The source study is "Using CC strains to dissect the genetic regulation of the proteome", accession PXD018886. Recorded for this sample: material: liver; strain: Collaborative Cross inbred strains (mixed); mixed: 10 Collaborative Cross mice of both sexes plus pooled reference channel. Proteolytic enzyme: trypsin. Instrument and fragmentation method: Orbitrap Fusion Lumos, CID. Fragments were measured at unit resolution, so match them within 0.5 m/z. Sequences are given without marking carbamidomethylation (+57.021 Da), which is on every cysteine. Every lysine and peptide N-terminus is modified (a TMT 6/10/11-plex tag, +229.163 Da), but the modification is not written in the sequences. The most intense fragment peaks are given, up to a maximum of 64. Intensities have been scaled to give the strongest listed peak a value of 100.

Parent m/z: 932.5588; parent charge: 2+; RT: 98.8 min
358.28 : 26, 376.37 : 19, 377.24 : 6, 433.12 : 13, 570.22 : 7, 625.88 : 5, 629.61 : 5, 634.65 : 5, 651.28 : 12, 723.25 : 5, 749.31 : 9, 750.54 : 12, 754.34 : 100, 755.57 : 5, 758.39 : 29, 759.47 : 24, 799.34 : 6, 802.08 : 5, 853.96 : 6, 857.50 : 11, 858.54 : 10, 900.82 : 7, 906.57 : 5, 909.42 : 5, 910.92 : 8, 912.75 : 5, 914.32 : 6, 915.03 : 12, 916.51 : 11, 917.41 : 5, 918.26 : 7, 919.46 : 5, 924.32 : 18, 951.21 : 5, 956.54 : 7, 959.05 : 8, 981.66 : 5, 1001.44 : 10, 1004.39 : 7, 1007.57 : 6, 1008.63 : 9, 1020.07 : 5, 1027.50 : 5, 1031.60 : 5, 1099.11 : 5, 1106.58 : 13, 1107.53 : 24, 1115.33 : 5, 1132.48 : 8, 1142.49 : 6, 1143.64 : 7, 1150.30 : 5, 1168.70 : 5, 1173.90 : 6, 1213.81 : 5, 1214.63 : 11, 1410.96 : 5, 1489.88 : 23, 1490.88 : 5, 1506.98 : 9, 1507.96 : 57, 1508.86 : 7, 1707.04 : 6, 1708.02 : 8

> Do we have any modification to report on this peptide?
Modifications to report: none.

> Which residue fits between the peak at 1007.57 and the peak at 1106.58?
The two peaks differ by 99.01; this matches valine (V), residue mass 99.07.

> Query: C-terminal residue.
That is lysine (K).

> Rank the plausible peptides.
#1 QPPVAWVVPVADK (0.99)

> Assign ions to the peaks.
* 754.34 = y_12++
* 758.39 = y_5
* 358.28 = b_1
* 1489.88 = y_12-NH3
* 376.37 = y_1
* 1106.58 = b_8
* 651.28 = b_4
* 857.50 = y_6
* 1506.98 = y_12
* 956.54 = y_7
* 377.24 = y_1 13C
* 1007.57 = b_7
* 1213.81 = y_9
* 1490.88 = y_12-NH3 13C

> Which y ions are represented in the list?
y1, y5, y6, y7, y9 and y12.